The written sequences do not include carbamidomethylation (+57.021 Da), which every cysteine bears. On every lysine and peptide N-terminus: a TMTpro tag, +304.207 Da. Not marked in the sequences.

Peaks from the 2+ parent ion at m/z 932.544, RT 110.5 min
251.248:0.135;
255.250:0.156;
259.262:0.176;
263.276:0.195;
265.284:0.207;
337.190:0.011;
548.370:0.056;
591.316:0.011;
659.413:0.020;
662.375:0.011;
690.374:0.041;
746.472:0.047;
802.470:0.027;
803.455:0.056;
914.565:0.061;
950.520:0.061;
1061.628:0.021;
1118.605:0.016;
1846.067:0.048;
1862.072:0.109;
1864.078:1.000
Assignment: DGNVIFPAPTPK
Estimated confidence: near certain
PTMs: only the fixed ones
Elemental formula: C74[13C]14H140N16[15N]4O23
Calculated monoisotopic mass: 1863.0751 Da
Taxon: Cricetulus griseus
Observed mass: 1863.073 Da
Order not fixed by the main ion series: D1-V4, P7-A8, P9-T10, P11-K12
Peak annotations: 548.370 y(2); 662.375 a(4); 690.374 b(4); 746.472 y(4); 803.455 b(5); 914.565 y(6); 950.520 b(6); 1061.628 y(7); 1118.605 b(8); 1864.078 precursor

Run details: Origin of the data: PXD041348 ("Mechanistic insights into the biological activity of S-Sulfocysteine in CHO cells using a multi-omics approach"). Sample organism: Cricetulus griseus. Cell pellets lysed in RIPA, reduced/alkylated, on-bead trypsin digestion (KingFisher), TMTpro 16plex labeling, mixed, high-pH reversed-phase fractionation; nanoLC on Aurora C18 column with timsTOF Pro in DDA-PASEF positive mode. Conditions of this sample: run type: fraction series; strain: CHO-K1 GS; material: cells; extract: tryptic peptides, high pH reversed-phase fraction; fraction: fraction 3. The peptides come from proteins digested with trypsin. Instrument used: timsTOF Pro.